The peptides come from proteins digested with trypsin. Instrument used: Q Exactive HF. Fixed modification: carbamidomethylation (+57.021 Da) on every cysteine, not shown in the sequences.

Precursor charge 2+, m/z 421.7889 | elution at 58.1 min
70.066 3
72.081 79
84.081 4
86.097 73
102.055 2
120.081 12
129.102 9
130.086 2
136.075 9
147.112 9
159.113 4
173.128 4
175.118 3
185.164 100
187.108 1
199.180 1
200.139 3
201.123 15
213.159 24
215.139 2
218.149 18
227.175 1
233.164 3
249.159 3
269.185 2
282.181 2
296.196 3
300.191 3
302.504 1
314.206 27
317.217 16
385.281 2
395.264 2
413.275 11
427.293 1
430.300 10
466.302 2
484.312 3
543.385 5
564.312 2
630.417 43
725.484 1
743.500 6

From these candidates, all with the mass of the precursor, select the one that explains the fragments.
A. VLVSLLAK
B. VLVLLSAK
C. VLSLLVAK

C

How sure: 99%
Assigned peaks:
imm V 72.081
imm K-17 84.081
imm L/I 86.097
y1-18 129.102
y1-17 130.086
y1 147.112
a2 185.164
int(LL-28) 199.180
y2-18 200.139
y2-17 201.123
b2 213.159
y2 218.149
int(LL) 227.175
b3-18 282.181
int(LSL-18) 296.196
b3 300.191
int(LSL) 314.206
y3 317.217
a4 385.281
b4-18 395.264
b4 413.275
int(LSLL) 427.293
y4 430.300
y5 543.385
y6 630.417
y7-18 725.484
y7 743.500